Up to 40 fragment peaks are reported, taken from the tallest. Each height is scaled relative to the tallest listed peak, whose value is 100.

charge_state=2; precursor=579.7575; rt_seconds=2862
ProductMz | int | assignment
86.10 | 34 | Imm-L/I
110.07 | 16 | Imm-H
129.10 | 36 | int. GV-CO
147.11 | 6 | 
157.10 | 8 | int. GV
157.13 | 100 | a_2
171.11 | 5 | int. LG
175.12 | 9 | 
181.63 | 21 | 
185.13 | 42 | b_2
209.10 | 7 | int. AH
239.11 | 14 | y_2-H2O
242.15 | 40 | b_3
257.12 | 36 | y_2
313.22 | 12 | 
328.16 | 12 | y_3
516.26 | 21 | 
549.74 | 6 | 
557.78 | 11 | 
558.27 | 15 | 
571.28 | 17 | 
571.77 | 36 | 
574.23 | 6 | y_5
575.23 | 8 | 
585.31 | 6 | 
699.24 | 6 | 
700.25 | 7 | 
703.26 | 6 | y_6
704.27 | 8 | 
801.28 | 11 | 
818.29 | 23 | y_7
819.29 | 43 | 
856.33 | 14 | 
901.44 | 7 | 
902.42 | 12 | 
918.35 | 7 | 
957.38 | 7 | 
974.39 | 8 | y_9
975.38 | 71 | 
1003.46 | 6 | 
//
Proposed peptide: ALGVDEDMAHT
How sure: 99%
Mods: none
Elemental formula: C47H75N13O19S
Theoretical neutral mass: 1157.5023 Da
Precursor error: -1.6 ppm
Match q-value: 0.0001
Neutral mass: 1157.500 Da
Termini: one end was not made by the enzyme
Residues the ladder does not order: A1-L2, D7-M8, H10-T11

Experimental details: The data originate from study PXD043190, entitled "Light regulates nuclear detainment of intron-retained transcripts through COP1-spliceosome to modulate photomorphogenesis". Organism(s): Arabidopsis thaliana. The study asks how light and the E3 ligase COP1 control intron retention and nuclear detainment of intron-retained transcripts through the spliceosome during Arabidopsis seedling photomorphogenesis. For this proteomics part, tagged dominant cop1-6 suppressor proteins (DCS1–DCS6) were immunoprecipitated from overexpression lines, and co-purified proteins were identified to define the DCS interactomes and their links to the spliceosome. Sample details: genotype: DCS1 overexpression (YFP tag); treatment: immunoprecipitation bait DCS1 (YFP tag). Digested with trypsin. The instrument was Orbitrap Fusion, and the fragmentation method was HCD.